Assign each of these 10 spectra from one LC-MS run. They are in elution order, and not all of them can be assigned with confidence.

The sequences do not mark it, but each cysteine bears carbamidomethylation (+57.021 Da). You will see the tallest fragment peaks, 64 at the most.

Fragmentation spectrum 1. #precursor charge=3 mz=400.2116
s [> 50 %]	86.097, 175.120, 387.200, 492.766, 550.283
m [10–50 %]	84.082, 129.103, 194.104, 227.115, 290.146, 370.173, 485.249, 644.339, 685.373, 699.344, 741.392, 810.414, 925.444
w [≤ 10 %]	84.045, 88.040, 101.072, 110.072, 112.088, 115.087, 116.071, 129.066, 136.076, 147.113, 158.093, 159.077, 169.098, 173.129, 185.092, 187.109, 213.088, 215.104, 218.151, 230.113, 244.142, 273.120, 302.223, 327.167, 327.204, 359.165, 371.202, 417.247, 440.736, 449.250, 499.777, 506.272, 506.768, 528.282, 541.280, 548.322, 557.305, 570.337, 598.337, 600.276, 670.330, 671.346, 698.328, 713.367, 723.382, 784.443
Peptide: VS(+27.99)SRPSGIPDR
Reliability: 65%
Competing matches: VSS(+27.99)RPSGIPDR (20%)
Localization is not certain.
Peak identities for the leading candidate: {"Imm-L/I": 86.10, "Imm-D": 88.04, "Imm-R-NH3": 112.09, "y1-NH3+": 158.09, "y1+": 175.12, "internal-PS": 185.09, "a2+": 187.11, "y3++": 194.10, "internal-PD": 213.09, "b2+": 215.10, "internal-SR": 244.14, "y2-NH3+": 273.12, "y2+": 290.15, "y3-NH3+": 370.17, "y7++": 371.20, "y3+": 387.20, "y8-NH3++": 440.74, "y8++": 449.25, "y9++": 492.77, "y10-H2O++": 541.28, "y10++": 550.28, "y5+": 557.31, "y6+": 644.34, "a7+": 671.35, "b7+": 699.34, "y7-H2O+": 723.38, "y7+": 741.39}

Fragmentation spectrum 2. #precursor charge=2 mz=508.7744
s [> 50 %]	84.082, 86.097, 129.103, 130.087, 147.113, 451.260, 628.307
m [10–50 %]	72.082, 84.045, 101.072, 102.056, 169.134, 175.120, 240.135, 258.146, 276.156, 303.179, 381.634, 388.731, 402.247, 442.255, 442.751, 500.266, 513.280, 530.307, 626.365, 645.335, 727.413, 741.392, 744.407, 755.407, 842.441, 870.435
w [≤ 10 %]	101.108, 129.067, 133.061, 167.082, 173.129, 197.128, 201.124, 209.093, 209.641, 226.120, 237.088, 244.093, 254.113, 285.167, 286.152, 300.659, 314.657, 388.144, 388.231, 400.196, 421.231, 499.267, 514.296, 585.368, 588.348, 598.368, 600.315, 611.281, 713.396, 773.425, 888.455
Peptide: N(+0.98)QRVEIEK
Reliability: 98%
Competing matches: none close
Share of listed intensity explained: 71%; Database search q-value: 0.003
Peak identities: {"Imm-V": 72.08, "Imm-E-H2O": 84.05, "Imm-K-NH3": 84.08, "Imm-L/I": 86.10, "Imm-Q": 101.07, "Imm-K": 101.11, "Imm-E": 102.06, "y1-H2O+": 129.10, "y1-NH3+": 130.09, "y1+": 147.11, "b2+": 244.09, "y2-H2O+": 258.15, "y2+": 276.16, "internal-QR": 285.17, "b5++": 314.66, "b3+": 400.20, "y7-H2O++": 442.26, "y7-NH3++": 442.75, "y7++": 451.26, "b4+": 499.27, "precursor-NH3++": 500.27, "internal-QRVE": 513.28, "a5+": 600.32, "b5-NH3+": 611.28, "b5+": 628.31, "a6+": 713.40, "b6+": 741.39, "a7+": 842.44, "b7+": 870.44}

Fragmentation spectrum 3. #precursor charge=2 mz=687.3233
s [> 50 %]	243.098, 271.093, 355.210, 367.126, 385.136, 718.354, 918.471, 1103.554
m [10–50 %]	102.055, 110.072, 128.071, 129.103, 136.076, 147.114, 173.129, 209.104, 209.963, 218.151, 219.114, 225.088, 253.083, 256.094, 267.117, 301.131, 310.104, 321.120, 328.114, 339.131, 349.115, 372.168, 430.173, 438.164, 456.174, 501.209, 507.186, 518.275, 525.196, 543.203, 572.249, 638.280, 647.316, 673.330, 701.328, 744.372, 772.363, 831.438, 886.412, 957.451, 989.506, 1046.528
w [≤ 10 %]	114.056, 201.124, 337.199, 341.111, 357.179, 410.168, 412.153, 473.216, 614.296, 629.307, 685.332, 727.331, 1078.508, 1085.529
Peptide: (+26.02)-EDGGASLAEYHAK
Reliability: 90%
Competing matches: none close
Share of listed intensity explained: 79%; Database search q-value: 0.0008
Peak identities: {"Imm-E": 102.06, "Imm-H": 110.07, "a1+": 128.07, "y1-H2O+": 129.10, "Imm-Y": 136.08, "y1+": 147.11, "y2-NH3+": 201.12, "internal-HA": 209.10, "y2+": 218.15, "a2+": 243.10, "b2-H2O+": 253.08, "b2+": 271.09, "internal-YH": 301.13, "b3-H2O+": 310.10, "b3+": 328.11, "y3-H2O+": 337.20, "y3+": 355.21, "b4-H2O+": 367.13, "internal-YHA": 372.17, "b4+": 385.14, "internal-EYH": 430.17, "b5-H2O+": 438.16, "b5+": 456.17, "internal-AEYH": 501.21, "y4+": 518.28, "b6-H2O+": 525.20, "b6+": 543.20, "y5-H2O+": 629.31, "b7-H2O+": 638.28, "y5+": 647.32, "y6-NH3+": 701.33, "y6+": 718.35, "b8+": 727.33, "y7+": 831.44, "y8+": 918.47, "y9+": 989.51, "y10+": 1046.53, "y11+": 1103.55}

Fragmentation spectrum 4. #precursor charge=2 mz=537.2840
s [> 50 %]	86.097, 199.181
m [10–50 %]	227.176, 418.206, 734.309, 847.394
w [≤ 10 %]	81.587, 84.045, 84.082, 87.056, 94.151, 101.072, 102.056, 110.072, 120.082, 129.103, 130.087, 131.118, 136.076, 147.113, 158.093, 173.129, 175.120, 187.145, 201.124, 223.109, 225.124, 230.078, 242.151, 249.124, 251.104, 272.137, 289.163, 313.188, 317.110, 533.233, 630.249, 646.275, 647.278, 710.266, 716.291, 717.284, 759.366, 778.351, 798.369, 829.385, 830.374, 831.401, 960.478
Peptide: LLISNDENR
Reliability: 75%
Competing matches: none close
Peak identities: {"Imm-E-H2O": 84.05, "Imm-L/I": 86.10, "Imm-N": 87.06, "Imm-E": 102.06, "y1-NH3+": 158.09, "internal-IS-CO": 173.13, "y1+": 175.12, "a2+": 199.18, "internal-IS": 201.12, "b2+": 227.18, "internal-ND": 230.08, "y2-NH3+": 272.14, "y2+": 289.16, "internal-SND": 317.11, "y3+": 418.21, "y4+": 533.23, "y5-NH3+": 630.25, "y5+": 647.28, "y6-NH3+": 717.28, "y6+": 734.31, "y7-H2O+": 829.39, "y7-NH3+": 830.37, "y7+": 847.39, "y8+": 960.48}

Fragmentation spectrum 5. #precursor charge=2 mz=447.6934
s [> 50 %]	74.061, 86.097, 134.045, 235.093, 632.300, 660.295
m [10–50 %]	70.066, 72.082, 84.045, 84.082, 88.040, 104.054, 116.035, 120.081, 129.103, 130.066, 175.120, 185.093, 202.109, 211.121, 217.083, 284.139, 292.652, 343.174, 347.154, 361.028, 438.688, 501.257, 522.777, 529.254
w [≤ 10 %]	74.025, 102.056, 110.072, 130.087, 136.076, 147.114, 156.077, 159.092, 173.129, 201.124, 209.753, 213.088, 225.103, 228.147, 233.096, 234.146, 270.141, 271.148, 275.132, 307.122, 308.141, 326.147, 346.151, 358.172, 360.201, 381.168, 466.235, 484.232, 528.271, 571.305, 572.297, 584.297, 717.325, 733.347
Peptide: ARDWMTD
Reliability: 98%
Competing matches: none close
Share of listed intensity explained: 49%; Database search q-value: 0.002
Peak identities: {"Imm-T": 74.06, "Imm-D": 88.04, "Imm-M": 104.05, "y1-H2O+": 116.04, "y1+": 134.05, "Imm-W": 159.09, "b2-NH3+": 211.12, "y2-H2O+": 217.08, "b2+": 228.15, "y2+": 235.09, "b3-NH3+": 326.15, "b3+": 343.17, "precursor-H2O++": 438.69, "a4+": 501.26, "b4+": 529.25, "a5+": 632.30, "b5+": 660.30}

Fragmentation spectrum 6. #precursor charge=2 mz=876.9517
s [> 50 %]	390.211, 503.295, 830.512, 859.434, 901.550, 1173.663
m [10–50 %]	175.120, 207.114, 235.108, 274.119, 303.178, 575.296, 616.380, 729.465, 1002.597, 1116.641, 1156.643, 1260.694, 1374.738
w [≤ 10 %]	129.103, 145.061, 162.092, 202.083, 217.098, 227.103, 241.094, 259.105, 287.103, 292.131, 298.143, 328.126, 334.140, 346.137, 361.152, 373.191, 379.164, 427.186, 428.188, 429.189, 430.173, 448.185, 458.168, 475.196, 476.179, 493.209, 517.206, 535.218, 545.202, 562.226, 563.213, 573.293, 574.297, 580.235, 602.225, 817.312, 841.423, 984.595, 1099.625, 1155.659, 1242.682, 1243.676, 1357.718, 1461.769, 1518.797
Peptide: FSGSNSGNTATLLISGAR
Reliability: 75%
Competing matches: none close
Peak identities: {"internal-SG": 145.06, "y1+": 175.12, "internal-SN": 202.08, "a2+": 207.11, "b2-H2O+": 217.10, "b2+": 235.11, "internal-GSN-H2O": 241.09, "internal-GSN": 259.11, "b3-H2O+": 274.12, "b3+": 292.13, "y3+": 303.18, "internal-SGSN": 346.14, "b4-H2O+": 361.15, "b4+": 379.16, "y4+": 390.21, "b5-H2O+": 475.20, "b5-NH3+": 476.18, "b5+": 493.21, "y5+": 503.30, "b6-H2O+": 562.23, "b6-NH3+": 563.21, "b6+": 580.24, "y6+": 616.38, "y7+": 729.47, "y8+": 830.51, "y9+": 901.55, "y10-H2O+": 984.60, "y10+": 1002.60, "y11-NH3+": 1099.63, "y11+": 1116.64, "y12-H2O+": 1155.66, "y12-NH3+": 1156.64, "y12+": 1173.66, "y13-H2O+": 1242.68, "y13-NH3+": 1243.68, "y13+": 1260.69, "y14-NH3+": 1357.72, "y14+": 1374.74, "y15+": 1461.77, "y16+": 1518.80}

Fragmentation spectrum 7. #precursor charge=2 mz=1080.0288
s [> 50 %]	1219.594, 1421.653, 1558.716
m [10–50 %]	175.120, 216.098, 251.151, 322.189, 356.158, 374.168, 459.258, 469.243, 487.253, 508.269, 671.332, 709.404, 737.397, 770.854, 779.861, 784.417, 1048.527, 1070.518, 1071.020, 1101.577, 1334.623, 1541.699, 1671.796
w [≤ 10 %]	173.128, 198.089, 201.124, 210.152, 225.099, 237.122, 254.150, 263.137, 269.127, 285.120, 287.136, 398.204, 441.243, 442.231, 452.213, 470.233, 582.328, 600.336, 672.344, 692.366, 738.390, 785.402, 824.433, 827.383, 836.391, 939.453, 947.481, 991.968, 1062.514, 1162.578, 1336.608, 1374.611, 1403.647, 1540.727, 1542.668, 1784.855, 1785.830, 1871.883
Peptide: ASQSLLHSN(+0.98)GNTYLYWFR via the M+1 peak
Reliability: 90%
Competing matches: none close
Share of listed intensity explained: 84%
Peak identities: {"internal-SL-CO": 173.13, "y1+": 175.12, "internal-SQ-H2O": 198.09, "internal-SL": 201.12, "internal-SQ": 216.10, "internal-HS": 225.10, "internal-LH": 251.15, "b3-H2O+": 269.13, "b3+": 287.14, "y2+": 322.19, "b4-H2O+": 356.16, "b4+": 374.17, "a5+": 459.26, "b5-H2O+": 469.24, "b9++": 470.23, "b5+": 487.25, "y3+": 508.27, "b6-H2O+": 582.33, "b6+": 600.34, "y4+": 671.33, "a7+": 709.40, "b7+": 737.40, "y12-H2O++": 770.85, "y12++": 779.86, "y5+": 784.42, "b8+": 824.43, "b9+": 939.45, "y6+": 947.48, "y16-NH3++": 991.97, "y7+": 1048.53, "precursor-H2O++": 1070.52, "precursor-NH3++": 1071.02, "y8+": 1162.58, "y9+": 1219.59, "y10+": 1334.62, "y11-H2O+": 1403.65, "y11+": 1421.65, "y12-NH3+": 1541.70, "y12+": 1558.72, "y13+": 1671.80}

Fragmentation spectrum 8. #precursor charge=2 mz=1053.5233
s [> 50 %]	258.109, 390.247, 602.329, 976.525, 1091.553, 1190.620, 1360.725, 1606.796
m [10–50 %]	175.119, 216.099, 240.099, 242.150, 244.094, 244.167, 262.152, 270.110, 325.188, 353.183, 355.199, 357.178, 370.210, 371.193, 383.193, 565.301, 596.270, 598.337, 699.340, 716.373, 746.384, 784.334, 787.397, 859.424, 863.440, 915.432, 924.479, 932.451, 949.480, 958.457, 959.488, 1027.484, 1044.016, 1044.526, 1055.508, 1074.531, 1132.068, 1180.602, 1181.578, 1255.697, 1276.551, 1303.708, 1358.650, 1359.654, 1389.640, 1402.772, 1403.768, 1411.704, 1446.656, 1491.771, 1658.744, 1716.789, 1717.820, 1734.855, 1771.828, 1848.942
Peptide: EQLQDMGLVDLFNPDKSR via the M+1 peak
Reliability: 99%
Competing matches: none close
Share of listed intensity explained: 69%; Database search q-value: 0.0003
Peak identities: {"y1+": 175.12, "internal-QD-CO": 216.10, "b2-H2O+": 240.10, "internal-QL": 242.15, "internal-QD": 244.09, "b2+": 258.11, "y2+": 262.15, "b3-H2O+": 353.18, "internal-LQD": 357.18, "internal-QLQ": 370.21, "b3+": 371.19, "y3+": 390.25, "b5-H2O+": 596.27, "y5+": 602.33, "y6-NH3+": 699.34, "y6+": 716.37, "y13++": 746.38, "b7-H2O+": 784.33, "y15-NH3++": 859.42, "y7+": 863.44, "b8+": 915.43, "y16++": 924.48, "y8-NH3+": 959.49, "y8+": 976.53, "precursor-H2O++": 1044.02, "precursor-H2O++ isotope": 1044.53, "y9-NH3+": 1074.53, "y9+": 1091.55, "y10+": 1190.62, "y11+": 1303.71, "y12+": 1360.73, "y13+": 1491.77, "y14+": 1606.80, "y15-NH3+": 1717.82, "y15+": 1734.86}

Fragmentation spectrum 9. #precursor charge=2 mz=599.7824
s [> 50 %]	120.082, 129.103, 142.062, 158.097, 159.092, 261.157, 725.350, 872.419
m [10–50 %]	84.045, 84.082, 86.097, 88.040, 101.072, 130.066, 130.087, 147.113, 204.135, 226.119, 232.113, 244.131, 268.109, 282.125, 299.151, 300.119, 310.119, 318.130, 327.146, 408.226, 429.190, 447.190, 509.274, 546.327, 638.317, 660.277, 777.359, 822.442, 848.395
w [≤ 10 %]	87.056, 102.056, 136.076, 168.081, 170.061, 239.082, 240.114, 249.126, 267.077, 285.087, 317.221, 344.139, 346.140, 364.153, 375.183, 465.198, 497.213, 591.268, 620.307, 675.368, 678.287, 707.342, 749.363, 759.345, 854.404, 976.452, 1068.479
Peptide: (+26.02)-NWFSETFNK
Reliability: 75%
Competing matches: none close
Peak identities: {"Imm-E-H2O": 84.05, "Imm-K-NH3": 84.08, "Imm-N": 87.06, "Imm-E": 102.06, "Imm-F": 120.08, "y1-H2O+": 129.10, "y1-NH3+": 130.09, "y1+": 147.11, "Imm-W": 159.09, "y2-NH3+": 244.13, "internal-TF": 249.13, "y2+": 261.16, "a2+": 299.15, "internal-SET-H2O": 300.12, "b2-NH3+": 310.12, "internal-SET": 318.13, "b2+": 327.15, "internal-FSE-H2O": 346.14, "internal-FSE": 364.15, "y3+": 408.23, "internal-FSET": 465.20, "y4+": 509.27, "precursor-NH3++": 591.27, "y5-H2O+": 620.31, "y5+": 638.32, "y6-H2O+": 707.34, "y6+": 725.35, "y7-H2O+": 854.40, "y7+": 872.42}

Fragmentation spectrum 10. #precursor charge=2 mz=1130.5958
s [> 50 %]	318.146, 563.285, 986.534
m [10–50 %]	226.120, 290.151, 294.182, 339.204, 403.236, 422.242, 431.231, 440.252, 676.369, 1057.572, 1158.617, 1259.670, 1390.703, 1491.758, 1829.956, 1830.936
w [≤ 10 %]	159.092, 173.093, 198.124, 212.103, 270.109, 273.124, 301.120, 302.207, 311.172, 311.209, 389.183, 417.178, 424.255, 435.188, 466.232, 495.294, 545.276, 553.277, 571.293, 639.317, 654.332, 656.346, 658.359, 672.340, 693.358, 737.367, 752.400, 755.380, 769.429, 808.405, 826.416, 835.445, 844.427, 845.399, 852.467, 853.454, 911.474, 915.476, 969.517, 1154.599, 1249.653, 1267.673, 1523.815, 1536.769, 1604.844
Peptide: (+26.02)-QYLPQLTMTTAPNVLPGDFK
Reliability: 90%
Competing matches: none close
Share of listed intensity explained: 82%; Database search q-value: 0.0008
Peak identities: {"internal-TA": 173.09, "internal-PQ-CO": 198.12, "internal-PN": 212.10, "internal-PQ": 226.12, "internal-PGD": 270.11, "a2+": 290.15, "y2+": 294.18, "b2-NH3+": 301.12, "internal-PNV": 311.17, "b2+": 318.15, "internal-LPQ": 339.20, "a3+": 403.24, "internal-PGDF": 417.18, "internal-PNVL": 424.26, "b3+": 431.23, "internal-PQLT": 440.25, "y4+": 466.23, "y5-H2O+": 545.28, "y5+": 563.29, "internal-PQLTM": 571.29, "b5-NH3+": 639.32, "b5+": 656.35, "y6-H2O+": 658.36, "internal-PQLTMT": 672.34, "y6+": 676.37, "b6-NH3+": 752.40, "b6+": 769.43, "b7-H2O+": 852.47, "b7-NH3+": 853.45, "y17++": 915.48, "y9-NH3+": 969.52, "y9+": 986.53, "y10+": 1057.57, "y11+": 1158.62, "y12+": 1259.67, "y13+": 1390.70, "y14+": 1491.76, "y15+": 1604.84, "y17+": 1829.96}

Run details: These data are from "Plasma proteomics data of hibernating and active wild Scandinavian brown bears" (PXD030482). Sample species: Ursus arctos arctos. Plasma proteomics of wild subadult Scandinavian brown bears sampled during hibernation (winter) and in the active state (summer). Paired winter and summer samples from the same bears allow identification of proteins linked to hibernation physiology. EDTA plasma denatured with deoxycholate, reduced, alkylated, 50K MWCO filtration, permeate trypsin digested, StageTip desalted; nanoLC (C18, 60 min gradient) Q Exactive HF, data-dependent top-20 HCD, positive mode. The sample was digested using trypsin. Spectra were acquired by HCD fragmentation; the instrument was Q Exactive HF.